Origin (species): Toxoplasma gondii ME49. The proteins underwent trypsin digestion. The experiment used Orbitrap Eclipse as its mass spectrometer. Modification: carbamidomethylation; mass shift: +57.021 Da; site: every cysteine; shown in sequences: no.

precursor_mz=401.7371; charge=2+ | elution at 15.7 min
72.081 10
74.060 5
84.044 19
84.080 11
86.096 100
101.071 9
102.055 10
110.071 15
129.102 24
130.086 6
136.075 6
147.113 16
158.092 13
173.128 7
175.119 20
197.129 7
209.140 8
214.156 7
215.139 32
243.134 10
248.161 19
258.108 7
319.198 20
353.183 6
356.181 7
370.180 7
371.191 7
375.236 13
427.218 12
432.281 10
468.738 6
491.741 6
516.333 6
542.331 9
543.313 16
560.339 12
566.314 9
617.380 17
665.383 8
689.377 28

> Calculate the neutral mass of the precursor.
The m/z less the proton mass (1.00728), all multiplied by 2, is 801.460 Da.

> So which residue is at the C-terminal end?
Lysine, i.e. K.

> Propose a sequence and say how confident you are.
LEQIATK (99%)

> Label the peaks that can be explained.
74.060 [imm T], 84.044 [imm E-H2O], 84.080 [imm K-NH3], 86.096 [imm L/I], 101.071 [imm Q], 102.055 [imm E], 129.102 [y1-H2O], 130.086 [y1-NH3], 147.113 [y1], 215.139 [a2], 243.134 [b2], 248.161 [y2], 258.108 [internal EQ], 319.198 [y3], 353.183 [b3-H2O], 371.191 [b3], 432.281 [y4], 542.331 [y5-H2O], 543.313 [y5-NH3], 560.339 [y5], 689.377 [y6]

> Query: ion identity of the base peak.
m/z 86.096 corresponds to imm L/I, i.e. the immonium ion of leucine or isoleucine.

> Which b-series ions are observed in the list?
b2 and b3.